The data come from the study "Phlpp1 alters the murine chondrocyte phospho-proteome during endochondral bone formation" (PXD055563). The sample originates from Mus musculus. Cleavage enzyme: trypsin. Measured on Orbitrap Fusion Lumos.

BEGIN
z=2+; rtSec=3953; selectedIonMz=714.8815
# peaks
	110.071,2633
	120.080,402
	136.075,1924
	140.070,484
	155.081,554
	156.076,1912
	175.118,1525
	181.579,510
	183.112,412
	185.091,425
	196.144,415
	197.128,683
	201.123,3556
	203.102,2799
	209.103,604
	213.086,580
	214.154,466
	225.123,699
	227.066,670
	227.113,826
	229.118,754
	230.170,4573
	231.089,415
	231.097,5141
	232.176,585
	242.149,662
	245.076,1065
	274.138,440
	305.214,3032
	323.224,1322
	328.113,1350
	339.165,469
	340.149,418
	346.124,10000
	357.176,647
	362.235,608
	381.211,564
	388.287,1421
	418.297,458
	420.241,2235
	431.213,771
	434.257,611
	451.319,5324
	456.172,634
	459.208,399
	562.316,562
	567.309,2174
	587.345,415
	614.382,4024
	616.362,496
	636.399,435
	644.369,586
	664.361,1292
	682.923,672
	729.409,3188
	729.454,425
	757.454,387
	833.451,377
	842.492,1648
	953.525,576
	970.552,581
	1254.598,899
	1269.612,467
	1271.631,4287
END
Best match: TEDIQLDYK(+304.21) 0.99
Modifications: a TMTpro tag on K9
Formula: C57[13C]7H102N12[15N]2O22
Error: +1.1 ppm
Share of listed intensity explained: 56%
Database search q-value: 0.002
From protein: Matrix remodeling-associated protein 8 (Mxra8, Q9DBV4)
Position in protein: 402-410
Fragment annotation: y1 451.319 | y2 614.382 | y3 729.409 | y4 842.492 | y5 970.552 | y8^2+ 664.361 | b2 231.097 | b3 346.124 | b4 459.208 | y5-17 953.525 | b2-18 213.086 | b3-18 328.113 | a2 203.102 | a4 431.213 | internal DI-28 201.123 | internal IQ-28 214.154 | internal ED-18 227.066 | internal DI 229.118 | internal IQ 242.149 | internal ED 245.076 | internal DIQ 357.176 | Y immonium 136.075 | cleaved tag 305.214